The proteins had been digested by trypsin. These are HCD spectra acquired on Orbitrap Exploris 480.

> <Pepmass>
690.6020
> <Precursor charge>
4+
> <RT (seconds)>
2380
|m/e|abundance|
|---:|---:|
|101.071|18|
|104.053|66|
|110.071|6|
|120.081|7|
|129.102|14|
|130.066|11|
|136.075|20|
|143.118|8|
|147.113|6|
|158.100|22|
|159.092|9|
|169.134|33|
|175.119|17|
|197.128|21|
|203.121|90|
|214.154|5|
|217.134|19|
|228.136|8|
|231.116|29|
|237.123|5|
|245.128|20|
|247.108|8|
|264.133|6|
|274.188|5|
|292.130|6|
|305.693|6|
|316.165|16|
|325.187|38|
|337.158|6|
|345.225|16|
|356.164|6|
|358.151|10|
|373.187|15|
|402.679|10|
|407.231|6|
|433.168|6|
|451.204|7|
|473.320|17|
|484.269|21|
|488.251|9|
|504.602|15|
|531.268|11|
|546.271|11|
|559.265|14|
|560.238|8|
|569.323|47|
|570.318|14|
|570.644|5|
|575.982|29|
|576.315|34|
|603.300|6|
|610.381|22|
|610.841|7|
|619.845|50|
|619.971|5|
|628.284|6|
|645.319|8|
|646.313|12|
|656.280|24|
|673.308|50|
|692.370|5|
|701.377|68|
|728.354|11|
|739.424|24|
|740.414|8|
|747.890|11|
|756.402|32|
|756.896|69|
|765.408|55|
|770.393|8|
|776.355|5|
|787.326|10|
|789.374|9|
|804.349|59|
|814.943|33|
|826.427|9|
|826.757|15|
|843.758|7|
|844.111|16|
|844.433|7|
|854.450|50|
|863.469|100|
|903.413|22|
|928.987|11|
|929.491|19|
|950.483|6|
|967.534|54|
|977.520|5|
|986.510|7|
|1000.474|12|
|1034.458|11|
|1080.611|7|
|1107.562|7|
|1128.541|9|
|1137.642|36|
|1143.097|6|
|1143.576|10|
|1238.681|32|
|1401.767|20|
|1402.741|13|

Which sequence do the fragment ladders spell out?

The precursor's neutral mass is 2758.379 Da, given m/z 690.6020 and charge 4+.

Stepping through the y ions from the C-terminus, beginning from water plus a proton (19.018):
y1 175.119: +156.101 = R
y2 274.188: +99.069 = V
y3 345.225: +71.037 = A
y4 473.320: +128.095 = K
y5 610.381: +137.061 = H
y6 739.424: +129.043 = E
y7 854.450: +115.026 = D
y8 967.534: +113.084 = L/I
y9 1080.611: +113.077 = L/I
y10 1137.642: +57.031 = G
y11 1238.681: +101.039 = T
From the final y ion to the whole peptide (MH+): 1520.71 = unidentified residues

b ions, from the N-terminus, starting at a proton (1.007):
b2 231.116: +230.109 = maybe E + T, or M + V; order not shown
b(n) 546.271: +315.155 = unidentified residues
b(n) 603.300: +57.029 = G
b(n) 789.374: +186.074 = W
b(n) 903.413: +114.039 = N
b(n) 1034.458: +131.045 = M

Between the cleavages of b 1034.458 and y 1238.681, by the precursor mass: 487.25 = unidentified residues

Result: [230.109 Da][315.155 Da]GWNM[487.25 Da]TGLLDEHKAVR, incomplete where a mass is shown. Each L may be isoleucine.

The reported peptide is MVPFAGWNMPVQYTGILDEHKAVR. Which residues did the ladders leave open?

MV accounts for the 230.109 gap (calc. 230.109).
PFA accounts for the 315.155 gap (calc. 315.158).
PVQY accounts for the 487.25 gap (calc. 487.243).
The peptide's calculated mass is 2758.372 Da.

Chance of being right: 99%
Fragment assignments: 101.071 [Q immonium], 104.053 [M immonium], 110.071 [H immonium], 120.081 [F immonium], 136.075 [Y immonium], 159.092 [W immonium], 169.134 [int. VP-CO], 175.119 [y1], 197.128 [int. VP], 203.121 [a2], 217.134 [int. PF-CO], 228.136 [int. VQ], 231.116 [b2], 245.128 [int. PF], 264.133 [int. QY-CO], 274.188 [y2], 292.130 [int. QY], 305.693 [y5++], 316.165 [int. PFA], 325.187 [int. PVQ], 345.225 [y3], 358.151 [int. GWN], 373.187 [int. PFAG], 473.320 [y4], 484.269 [y8++], 488.251 [int. PVQY], 546.271 [b5], 559.265 [int. PFAGW], 569.323 [y10++], 575.982 [y15+++], 576.315 [y15+++ 13C], 603.300 [b6], 610.381 [y5], 610.841 [y11-H2O++], 619.845 [y11++], 673.308 [int. PFAGWN], 692.370 [y12-H2O++], 701.377 [y12++], 739.424 [y6], 756.402 [y13-H2O++], 756.896 [y13-NH3++], 765.408 [y13++], 789.374 [b7], 814.943 [y14++], 843.758 [y22+++], 854.450 [y7], 863.469 [y15++], 903.413 [b8], 928.987 [y16++], 929.491 [y16++ 13C], 967.534 [y8], 1034.458 [b9], 1080.611 [y9], 1107.562 [y19++], 1137.642 [y10], 1143.097 [y20++], 1238.681 [y11], 1401.767 [y12]